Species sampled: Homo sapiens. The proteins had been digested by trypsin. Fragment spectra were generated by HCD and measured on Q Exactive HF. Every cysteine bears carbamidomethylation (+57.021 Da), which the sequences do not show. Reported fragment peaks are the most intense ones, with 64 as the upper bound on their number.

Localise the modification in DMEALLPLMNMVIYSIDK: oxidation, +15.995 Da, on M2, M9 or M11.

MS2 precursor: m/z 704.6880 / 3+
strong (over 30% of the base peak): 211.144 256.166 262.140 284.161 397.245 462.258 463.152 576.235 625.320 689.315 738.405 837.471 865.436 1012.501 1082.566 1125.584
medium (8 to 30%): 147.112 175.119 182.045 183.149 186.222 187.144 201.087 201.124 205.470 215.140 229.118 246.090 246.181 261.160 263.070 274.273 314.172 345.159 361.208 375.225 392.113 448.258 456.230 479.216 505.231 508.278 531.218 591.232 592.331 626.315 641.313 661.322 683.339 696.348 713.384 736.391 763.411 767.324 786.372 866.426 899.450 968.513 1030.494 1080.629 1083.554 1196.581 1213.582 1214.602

DM[+15.9949]EALLPLMNMVIYSIDK, modified at M2. Evidence: b4 at 463.152, b5 at 576.235 and b6 at 689.315. Fits M2. Does not fit M9. b5 at 576.235, b6 at 689.315 and y9 at 1082.566: consistent with M2, not with M11.

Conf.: 99%
Identified fragments: y6 738.405 | y5 625.320 | b6 689.315 | y7 837.471 | b5 576.235 | y9 1082.566 | b4 463.152 | y4 462.258 | int. LP 211.144 | y2 262.140 | y1 147.112 | int. PLMN 456.230 | int. LP-CO 183.149 | b7 786.372 | int. MN 246.090 | b2 263.070 | y8 968.513 | b8 899.450 | int. SI 201.124 | a6 661.322 | int. NMV 345.159 | int. ID 229.118 | b3 392.113 | y3 375.225 | b9 1030.494 | int. YSID 479.216 | y10-NH3 1196.581 | int. EAL 314.172 | int. EA 201.087